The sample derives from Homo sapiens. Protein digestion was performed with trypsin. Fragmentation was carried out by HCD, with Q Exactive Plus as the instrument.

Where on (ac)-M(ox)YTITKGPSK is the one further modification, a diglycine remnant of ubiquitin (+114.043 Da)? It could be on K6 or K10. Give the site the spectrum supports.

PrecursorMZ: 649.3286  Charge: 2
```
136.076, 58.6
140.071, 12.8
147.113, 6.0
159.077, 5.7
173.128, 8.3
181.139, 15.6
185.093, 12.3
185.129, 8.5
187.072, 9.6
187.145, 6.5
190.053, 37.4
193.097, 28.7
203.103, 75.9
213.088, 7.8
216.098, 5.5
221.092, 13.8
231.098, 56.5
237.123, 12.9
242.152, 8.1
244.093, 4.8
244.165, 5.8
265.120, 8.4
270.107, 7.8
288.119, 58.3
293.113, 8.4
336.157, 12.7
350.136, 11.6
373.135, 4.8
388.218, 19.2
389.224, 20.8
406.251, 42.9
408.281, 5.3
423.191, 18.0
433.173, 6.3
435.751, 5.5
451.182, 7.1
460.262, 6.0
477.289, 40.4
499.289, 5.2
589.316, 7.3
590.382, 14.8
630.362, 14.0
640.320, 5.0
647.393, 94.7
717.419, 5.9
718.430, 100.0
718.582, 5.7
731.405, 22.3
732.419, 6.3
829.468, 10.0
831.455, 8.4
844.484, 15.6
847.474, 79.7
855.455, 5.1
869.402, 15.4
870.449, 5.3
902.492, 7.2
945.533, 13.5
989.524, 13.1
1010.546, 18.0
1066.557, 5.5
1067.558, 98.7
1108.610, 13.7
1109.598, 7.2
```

The ions y1 at 147.113 and y4 at 388.218 fit K6 and not K10. (ac)-M(ox)YTITK(gg)GPSK, modified at K6.

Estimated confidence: 98%
Labelled peaks: y1 +K (147.113), y4 +GPS (388.218), y5 +K(gg) (630.362), y6 +T (731.405), y7 +I (844.484), y8 +T (945.533), y9 +Y (1108.610), b1 +(ac)-M(ox) (190.053), precursor-H2O++ (640.320), immonium Y (136.076)